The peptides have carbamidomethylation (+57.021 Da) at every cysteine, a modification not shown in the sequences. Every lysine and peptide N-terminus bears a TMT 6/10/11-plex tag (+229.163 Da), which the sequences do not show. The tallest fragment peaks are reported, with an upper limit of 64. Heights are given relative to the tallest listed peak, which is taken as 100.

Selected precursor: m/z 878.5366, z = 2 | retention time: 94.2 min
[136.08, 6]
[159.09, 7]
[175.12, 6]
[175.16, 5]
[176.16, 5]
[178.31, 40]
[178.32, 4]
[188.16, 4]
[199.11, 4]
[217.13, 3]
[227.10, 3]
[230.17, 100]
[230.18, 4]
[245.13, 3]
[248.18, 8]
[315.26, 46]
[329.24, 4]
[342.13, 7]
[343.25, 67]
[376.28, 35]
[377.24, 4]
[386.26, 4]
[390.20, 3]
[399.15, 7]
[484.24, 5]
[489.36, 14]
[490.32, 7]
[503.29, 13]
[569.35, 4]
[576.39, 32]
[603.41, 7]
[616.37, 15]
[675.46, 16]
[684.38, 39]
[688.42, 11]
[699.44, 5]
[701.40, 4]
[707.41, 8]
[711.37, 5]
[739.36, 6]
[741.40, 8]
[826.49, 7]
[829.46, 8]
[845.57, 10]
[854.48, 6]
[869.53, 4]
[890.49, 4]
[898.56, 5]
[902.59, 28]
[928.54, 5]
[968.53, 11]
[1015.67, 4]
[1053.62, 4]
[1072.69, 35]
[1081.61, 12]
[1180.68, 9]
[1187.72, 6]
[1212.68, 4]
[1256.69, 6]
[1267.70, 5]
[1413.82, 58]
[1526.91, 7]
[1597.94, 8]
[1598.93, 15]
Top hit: LPEDGIGGLVSLK [0.99]
Modifications: only the fixed ones; Calculated monoisotopic mass: 1755.0548 Da; Precursor error: +2.2 ppm; Intensity explained: 70%; Precursor neutral mass: 1755.059 Da; Residues the ladder does not order: P2-E3
Fragment assignments: y1+ = 376.28, y2+ = 489.36, y3+ = 576.39, y4+ = 675.46, y6+ = 845.57, y7+ = 902.59, y8+ = 1015.67, y9+ = 1072.69, y10+ = 1187.72, y12+ = 1413.82, y12++ = 707.41, b1+ = 343.25, b3+ = 569.35, b4+ = 684.38, b5+ = 741.40, b6+ = 854.48, b8+ = 968.53, b9+ = 1081.61, b10+ = 1180.68, b11+ = 1267.70, a1+ = 315.26, a6+ = 826.49, a9+ = 1053.62, precursor-H2O++ = 869.53, int PE-CO = 199.11, int PE = 227.10, int PED = 342.13, int PEDG = 399.15, tag ion = 230.17

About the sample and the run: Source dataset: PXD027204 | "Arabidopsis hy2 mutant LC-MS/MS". Taxonomy: Arabidopsis thaliana. Sample conditions: strain: Col-4; material: seedlings; genotype: wild type; medium: half-strength Murashige and Skoog, 1% sucrose, agar; fraction: 5. The protease used was trypsin. Which instrument and fragmentation? Orbitrap Fusion Lumos and HCD.